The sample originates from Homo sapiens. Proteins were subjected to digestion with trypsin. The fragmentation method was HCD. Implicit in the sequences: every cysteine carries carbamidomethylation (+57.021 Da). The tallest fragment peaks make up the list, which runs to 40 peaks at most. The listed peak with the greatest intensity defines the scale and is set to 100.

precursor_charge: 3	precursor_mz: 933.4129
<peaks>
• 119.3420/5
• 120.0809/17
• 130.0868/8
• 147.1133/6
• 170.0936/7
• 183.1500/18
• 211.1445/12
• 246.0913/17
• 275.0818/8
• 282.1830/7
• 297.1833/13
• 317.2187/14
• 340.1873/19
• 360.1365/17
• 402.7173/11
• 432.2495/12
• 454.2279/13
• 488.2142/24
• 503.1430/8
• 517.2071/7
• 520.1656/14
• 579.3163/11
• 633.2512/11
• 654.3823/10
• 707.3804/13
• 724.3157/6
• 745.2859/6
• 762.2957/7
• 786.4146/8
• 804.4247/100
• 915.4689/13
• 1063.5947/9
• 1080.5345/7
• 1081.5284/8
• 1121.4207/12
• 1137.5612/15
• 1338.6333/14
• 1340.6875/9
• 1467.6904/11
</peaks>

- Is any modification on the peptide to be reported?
  None to report.

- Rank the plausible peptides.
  {"NMNCIEMGGNPLENSGFEPGAFDGLK": 0.99}

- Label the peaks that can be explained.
  147.1133 y_1
317.2187 y_3
432.2495 y_4
579.3163 y_5
707.3804 y_7
804.4247 y_8
402.7173 y_8(2+)
1080.5345 y_10
1137.5612 y_11
1338.6333 y_13
1467.6904 y_14
246.0913 b_2
360.1365 b_3
520.1656 b_4
633.2512 b_5
762.2957 b_6
1121.4207 b_10
130.0868 y_1-17
786.4146 y_8-18
915.4689 y_9-18
503.1430 b_4-17
183.1500 int PL-28
211.1445 int PL
275.0818 int NC
340.1873 int PLE
454.2279 int NPLE
488.2142 int PGAFD
517.2071 int NCIE
120.0809 immonium F
1081.5284 y_10+i

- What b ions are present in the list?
  b2, b3, b4, b5, b6 and b10.

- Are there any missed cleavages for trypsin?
  The peptide contains none.